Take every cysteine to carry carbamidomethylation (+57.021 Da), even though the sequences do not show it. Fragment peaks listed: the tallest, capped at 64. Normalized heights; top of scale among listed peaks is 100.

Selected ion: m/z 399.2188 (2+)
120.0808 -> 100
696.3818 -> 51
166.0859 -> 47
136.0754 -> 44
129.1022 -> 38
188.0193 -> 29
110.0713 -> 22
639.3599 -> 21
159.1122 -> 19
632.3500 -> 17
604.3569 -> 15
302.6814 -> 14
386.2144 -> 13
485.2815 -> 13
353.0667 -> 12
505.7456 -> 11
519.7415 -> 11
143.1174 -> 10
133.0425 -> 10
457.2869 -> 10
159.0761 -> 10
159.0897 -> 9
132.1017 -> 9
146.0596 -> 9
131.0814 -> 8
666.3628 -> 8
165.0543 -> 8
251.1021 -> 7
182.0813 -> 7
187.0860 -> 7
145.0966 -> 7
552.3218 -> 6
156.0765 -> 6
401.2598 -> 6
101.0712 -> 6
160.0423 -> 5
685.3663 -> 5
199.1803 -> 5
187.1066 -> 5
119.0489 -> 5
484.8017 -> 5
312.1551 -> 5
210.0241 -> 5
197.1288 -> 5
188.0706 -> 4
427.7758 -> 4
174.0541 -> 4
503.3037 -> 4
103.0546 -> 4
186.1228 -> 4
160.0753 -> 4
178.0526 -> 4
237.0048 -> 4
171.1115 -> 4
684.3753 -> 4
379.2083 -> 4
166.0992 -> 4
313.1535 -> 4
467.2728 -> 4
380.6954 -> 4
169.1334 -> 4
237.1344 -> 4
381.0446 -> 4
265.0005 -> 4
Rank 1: TGARVFF (0.99)
Monoisotopic mass: 796.4232 Da
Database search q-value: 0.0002
Protein match: ATP-dependent 6-phosphofructokinase, muscle type (PFKM, P08237)
Protein positions: 44-50
Protein's organism: Homo sapiens
Observed mass: 796.423 Da
Order not fixed by the main ion series: A3-R4
Annotated peaks:
m/z 166.09: y1+
m/z 313.15: y2+
m/z 639.36: y5+
m/z 696.38: y6+
m/z 159.08: b2+
m/z 386.21: b4+
m/z 485.28: b5+
m/z 632.35: b6+
m/z 467.27: b5-H2O+
m/z 131.08: a2+
m/z 457.29: a5+
m/z 604.36: a6+
m/z 120.08: F immonium

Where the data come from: The biological source of the sample is Homo sapiens. Sample details: material: prefrontal cortex, sarkosyl-insoluble filament extract; clinical group: FTLD-TDP type C; extract: sarkosyl-insoluble, chymotrypsin digest; fraction: 4. Proteolysis: chymotrypsin. Instrument: Q Exactive Plus; fragmentation: HCD.